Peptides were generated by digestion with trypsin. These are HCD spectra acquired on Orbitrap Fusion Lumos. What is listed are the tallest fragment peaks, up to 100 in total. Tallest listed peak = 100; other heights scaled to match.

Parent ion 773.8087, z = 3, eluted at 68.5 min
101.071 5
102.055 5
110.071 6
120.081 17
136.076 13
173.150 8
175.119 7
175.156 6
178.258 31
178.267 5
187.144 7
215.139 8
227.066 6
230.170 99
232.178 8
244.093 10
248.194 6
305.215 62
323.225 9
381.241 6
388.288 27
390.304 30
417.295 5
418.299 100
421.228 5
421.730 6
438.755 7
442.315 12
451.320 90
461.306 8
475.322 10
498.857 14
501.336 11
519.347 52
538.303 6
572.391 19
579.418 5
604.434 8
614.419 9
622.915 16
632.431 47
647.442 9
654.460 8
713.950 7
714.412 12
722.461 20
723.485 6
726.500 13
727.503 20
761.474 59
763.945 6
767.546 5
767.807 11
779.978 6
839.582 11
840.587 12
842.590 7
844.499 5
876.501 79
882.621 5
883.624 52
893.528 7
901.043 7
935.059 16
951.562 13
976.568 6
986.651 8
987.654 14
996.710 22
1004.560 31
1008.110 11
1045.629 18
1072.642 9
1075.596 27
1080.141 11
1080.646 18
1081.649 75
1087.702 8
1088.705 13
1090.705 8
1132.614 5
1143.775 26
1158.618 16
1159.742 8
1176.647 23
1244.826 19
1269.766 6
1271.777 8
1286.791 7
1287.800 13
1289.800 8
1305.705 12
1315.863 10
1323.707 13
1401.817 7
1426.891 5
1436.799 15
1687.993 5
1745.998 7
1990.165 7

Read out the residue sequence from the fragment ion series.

Precursor (3+) at m/z 773.8087: neutral mass 2318.404 Da.

Series: y; read from: C-terminus; start: water plus a proton (19.018):
y1 451.320: +432.302 = K(+304.21)
y2 883.624: +432.304 = K(+304.21)
y3 996.710: +113.086 = L/I
y4 1143.775: +147.065 = F
y5 1244.826: +101.051 = T
y6 1315.863: +71.037 = A
y 1687.993: +372.130 = a gap (residues unknown)
Delta (MH+ - last y): 631.42 = a gap (residues unknown)

Series: b; read from: N-terminus; start: a proton (1.007):
b1 418.299: +417.292 = L/I with the terminal +304.21
b2 519.347: +101.048 = T
b3 632.431: +113.084 = L/I
b4 761.474: +129.043 = E
b5 876.501: +115.027 = D
b6 1004.560: +128.059 = Q
b7 1075.596: +71.036 = A
b8 1176.647: +101.051 = T
b9 1323.707: +147.060 = F
b10 1436.799: +113.092 = L/I
Spacing between the final b ion and MH+ minus water: 864.60 = perhaps K(+304.21) + K(+304.21)

The match is (+304.21)-LTLEDQATFIK(+304.21)K(+304.21) (calculated mass 2318.403 Da). The masses do not tell L from I, so that choice is not read from the ladders.

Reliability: 0.99
Ions assigned: 101.07 [Q immonium], 102.06 [E immonium], 120.08 [F immonium], 187.14 [int. TL-CO], 215.14 [int. TL], 244.09 [int. DQ], 305.22 [tag ion], 390.30 [a1], 418.30 [b1], 442.32 [y2(2+)], 451.32 [y1], 498.86 [y3(2+)], 501.34 [b2-H2O], 519.35 [b2], 572.39 [y4(2+)], 604.43 [a3], 614.42 [b3-H2O], 622.92 [y5(2+)], 632.43 [b3], 713.95 [y7-NH3(2+)], 722.46 [y7(2+)], 761.47 [b4], 767.81 [precursor-H2O(3+)], 779.98 [y8(2+)], 844.50 [y9(2+)], 876.50 [b5], 883.62 [y2], 901.04 [y10(2+)], 935.06 [b11(2+)], 951.56 [y11(2+)], 976.57 [a6], 996.71 [y3], 1004.56 [b6], 1075.60 [b7], 1143.78 [y4], 1176.65 [b8], 1244.83 [y5], 1305.71 [b9-H2O], 1315.86 [y6], 1323.71 [b9], 1426.89 [y7-NH3], 1436.80 [b10], 1687.99 [y9]